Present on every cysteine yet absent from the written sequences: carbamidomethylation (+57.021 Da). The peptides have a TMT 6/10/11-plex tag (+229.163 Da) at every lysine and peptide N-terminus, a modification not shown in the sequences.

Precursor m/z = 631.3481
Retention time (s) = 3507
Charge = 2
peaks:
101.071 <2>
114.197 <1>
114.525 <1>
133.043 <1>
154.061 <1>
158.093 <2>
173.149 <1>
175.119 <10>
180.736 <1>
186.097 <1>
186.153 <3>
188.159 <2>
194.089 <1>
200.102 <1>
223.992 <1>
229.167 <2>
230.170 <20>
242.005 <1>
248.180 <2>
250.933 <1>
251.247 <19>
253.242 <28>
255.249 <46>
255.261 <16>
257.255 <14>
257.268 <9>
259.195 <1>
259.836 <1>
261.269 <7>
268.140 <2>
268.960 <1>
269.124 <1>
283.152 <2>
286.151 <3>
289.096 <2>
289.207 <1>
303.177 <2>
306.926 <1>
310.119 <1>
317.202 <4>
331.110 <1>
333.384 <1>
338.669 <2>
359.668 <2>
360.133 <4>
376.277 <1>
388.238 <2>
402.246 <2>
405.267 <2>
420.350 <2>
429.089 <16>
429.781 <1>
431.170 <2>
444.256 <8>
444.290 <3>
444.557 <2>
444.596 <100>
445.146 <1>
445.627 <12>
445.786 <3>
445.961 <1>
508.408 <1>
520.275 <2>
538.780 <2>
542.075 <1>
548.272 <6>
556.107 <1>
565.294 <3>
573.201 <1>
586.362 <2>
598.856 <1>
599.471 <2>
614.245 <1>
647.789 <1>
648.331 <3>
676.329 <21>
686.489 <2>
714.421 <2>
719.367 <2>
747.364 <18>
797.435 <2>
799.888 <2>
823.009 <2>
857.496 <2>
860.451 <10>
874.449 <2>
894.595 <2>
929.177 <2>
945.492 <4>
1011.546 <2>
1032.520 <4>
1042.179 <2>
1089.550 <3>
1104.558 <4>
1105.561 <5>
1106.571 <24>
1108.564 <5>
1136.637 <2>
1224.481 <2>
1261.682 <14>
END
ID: SACQALVQR
Estimated confidence: 99%
Chemical formula: C49[13C]4H93N16[15N]O16S
Explained intensity: 25%
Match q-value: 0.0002
Protein's organism: Cyprinodon variegatus
Observed mass: 1260.682 Da
Order not shown by the fragments: none
Marked peaks: 175.119 -> y1; 303.177 -> y2; 402.246 -> y3; 586.362 -> y5; 714.421 -> y6; 874.449 -> y7; 945.492 -> y8; 317.202 -> b1; 388.238 -> b2; 548.272 -> b3; 676.329 -> b4; 747.364 -> b5; 860.451 -> b6; 158.093 -> y1-NH3; 286.151 -> y2-NH3; 289.207 -> a1; 520.275 -> a3; 648.331 -> a4; 719.367 -> a5; 1261.682 -> parent; 101.071 -> immonium Q; 133.043 -> immonium C(cam); 230.170 -> tag ion

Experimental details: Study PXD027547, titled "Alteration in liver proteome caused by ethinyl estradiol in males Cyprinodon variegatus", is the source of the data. The analysed material came from Cyprinodon variegatus. The sample: run type: fraction series; material: liver; sex: male; TMT mix: 5 ethinyl estradiol 100 ng/L pools and 5 solvent control (DMSO) pools; time: 7 days exposure. Proteolysis: trypsin. Instrument used: LTQ Orbitrap Elite.